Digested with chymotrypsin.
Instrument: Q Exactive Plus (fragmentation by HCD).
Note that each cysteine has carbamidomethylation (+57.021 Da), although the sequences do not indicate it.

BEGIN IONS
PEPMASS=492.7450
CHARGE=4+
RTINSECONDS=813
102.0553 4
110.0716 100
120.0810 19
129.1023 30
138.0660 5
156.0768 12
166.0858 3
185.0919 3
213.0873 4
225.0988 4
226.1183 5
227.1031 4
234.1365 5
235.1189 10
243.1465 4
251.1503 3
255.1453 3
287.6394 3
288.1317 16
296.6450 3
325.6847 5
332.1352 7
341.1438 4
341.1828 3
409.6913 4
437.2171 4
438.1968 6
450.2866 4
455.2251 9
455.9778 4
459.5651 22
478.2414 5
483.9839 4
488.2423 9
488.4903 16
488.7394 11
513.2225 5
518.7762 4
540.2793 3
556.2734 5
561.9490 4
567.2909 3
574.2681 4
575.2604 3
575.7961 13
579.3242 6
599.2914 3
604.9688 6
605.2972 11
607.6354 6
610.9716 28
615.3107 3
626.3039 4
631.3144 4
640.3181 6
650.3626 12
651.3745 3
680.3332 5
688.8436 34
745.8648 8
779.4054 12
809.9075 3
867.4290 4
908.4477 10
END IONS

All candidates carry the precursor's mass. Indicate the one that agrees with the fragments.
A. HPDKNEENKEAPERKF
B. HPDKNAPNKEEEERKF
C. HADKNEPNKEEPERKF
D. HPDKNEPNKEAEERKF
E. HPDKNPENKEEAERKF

HPDKNPENKEEAERKF, choice E. How many b and y ions match? 13 for A, 13 for B, 4 for C, 18 for D and 21 for E.

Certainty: almost certain, 99%
Fragment ions: Imm-H 110.0716; y(11) 2+ 688.8436; y(15) 3+ 610.9716; y(11) 3+ 459.5651; Imm-F 120.0810; parent-NH3 4+ 488.4903; b(5)-NH3 2+ 288.1317; y(9) 2+ 575.7961; y(5) 650.3626; y(6) 779.4054; parent-NH3 4+ 13C 488.7394; b(2) 235.1189; y(7) 908.4477; internal PDKN 455.2251; parent-H2O 4+ 488.2423; y(12) 2+ 745.8648; b(3)-H2O 332.1352; y(4) 579.3242; y(10) 2+ 640.3181; y(11)-NH3 2+ 680.3332; b(4) 478.2414; y(5) 2+ 325.6847; y(10)-H2O 2+ 631.3144; internal PD 213.0873; y(14) 2+ 867.4290; Imm-E 102.0553; internal PE 227.1031; y(3) 450.2866; internal NPE 341.1438; internal KN 243.1465; b(5)-H2O 574.2681; b(7) 2+ 409.6913; y(8) 2+ 518.7762; y(13) 2+ 809.9075; internal PDK 341.1828; b(5) 2+ 296.6450; b(5)-NH3 575.2604; y(1) 166.0858; internal PD-CO 185.0919; y(13) 3+ 540.2793; b(5)-H2O 2+ 287.6394